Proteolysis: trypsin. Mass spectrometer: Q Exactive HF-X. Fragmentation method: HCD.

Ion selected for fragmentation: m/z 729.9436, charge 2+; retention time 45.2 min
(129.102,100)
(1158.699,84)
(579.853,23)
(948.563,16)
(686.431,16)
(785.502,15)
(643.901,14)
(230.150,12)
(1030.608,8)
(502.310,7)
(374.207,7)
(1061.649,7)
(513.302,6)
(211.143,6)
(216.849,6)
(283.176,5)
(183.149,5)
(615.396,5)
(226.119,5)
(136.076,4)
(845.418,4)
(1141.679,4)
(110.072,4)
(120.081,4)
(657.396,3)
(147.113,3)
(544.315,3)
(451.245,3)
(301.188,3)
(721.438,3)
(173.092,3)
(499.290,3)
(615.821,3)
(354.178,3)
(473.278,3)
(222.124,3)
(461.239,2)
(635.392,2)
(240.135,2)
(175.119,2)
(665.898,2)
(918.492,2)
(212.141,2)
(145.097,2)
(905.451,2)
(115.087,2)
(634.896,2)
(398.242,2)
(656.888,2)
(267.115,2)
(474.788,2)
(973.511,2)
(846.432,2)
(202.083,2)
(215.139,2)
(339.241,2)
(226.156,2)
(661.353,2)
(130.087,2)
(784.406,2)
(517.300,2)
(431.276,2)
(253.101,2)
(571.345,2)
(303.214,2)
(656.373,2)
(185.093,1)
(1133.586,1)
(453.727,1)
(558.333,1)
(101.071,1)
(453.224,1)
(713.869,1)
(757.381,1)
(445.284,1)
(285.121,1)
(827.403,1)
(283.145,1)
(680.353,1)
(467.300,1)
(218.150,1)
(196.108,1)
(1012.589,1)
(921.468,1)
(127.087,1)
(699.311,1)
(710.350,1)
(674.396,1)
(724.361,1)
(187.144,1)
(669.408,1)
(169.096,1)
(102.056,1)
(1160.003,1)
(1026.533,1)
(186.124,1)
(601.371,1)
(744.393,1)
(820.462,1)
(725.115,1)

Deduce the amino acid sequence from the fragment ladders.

The 2+ precursor ion, m/z 729.9436, has neutral mass 1457.873 Da.

The y series is read from the C-terminus and starts from water plus a proton (19.018):
y1 147.113: +128.095 = K
y2 303.214: +156.101 = R
y3 431.276: +128.062 = Q
y4 502.310: +71.034 = A
y5 615.396: +113.086 = L/I
y6 686.431: +71.035 = A
y7 785.502: +99.071 = V
y8 948.563: +163.061 = Y
y9 1061.649: +113.086 = L/I
y10 1158.699: +97.050 = P
What remains between the final y ion and the whole peptide (MH+)? 300.18 = an unresolved gap

Here is the b series, read from the N-terminus and starting from a proton (1.007):
b2 173.092: +172.085 = possibly A + T (order not shown)
b3 301.188: +128.096 = K
b4 398.242: +97.054 = P
b6 674.396: +276.154 = possibly L/I + Y (order not shown)

Result: [172.085 Da]KPLYVALAQRK, incomplete where a mass is shown. I and L are not distinguished.

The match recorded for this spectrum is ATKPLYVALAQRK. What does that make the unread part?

The gap of 172.085 is AT, calculated 172.085.
Total: 1457.872 Da calculated, 1457.873 Da from the precursor.

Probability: 99%
What each peak is: 147.113 [y1]; 303.214 [y2]; 431.276 [y3]; 502.310 [y4]; 615.396 [y5]; 686.431 [y6]; 785.502 [y7]; 948.563 [y8]; 474.788 [y8^2]; 1061.649 [y9]; 1158.699 [y10]; 579.853 [y10^2]; 643.901 [y11^2]; 173.092 [b2]; 301.188 [b3]; 398.242 [b4]; 674.396 [b6]; 656.888 [b12^2]; 129.102 [y1-H2O]; 130.087 [y1-NH3]; 669.408 [y6-NH3]; 1141.679 [y10-NH3]; 571.345 [y10-NH3^2]; 635.392 [y11-NH3^2]; 283.176 [b3-H2O]; 656.373 [b6-H2O]; 145.097 [a2]; 721.438 [parent-NH3^2]; 183.149 [int. PL-CO]; 211.143 [int. PL]; 212.141 [int. TK-H2O]; 226.156 [int. KP]; 230.150 [int. TK]; 339.241 [int. KPL]; 374.207 [int. PLY]; 473.278 [int. PLYV]; 544.315 [int. PLYVA]; 657.396 [int. PLYVAL]; 101.071 [immonium Q]; 136.076 [immonium Y]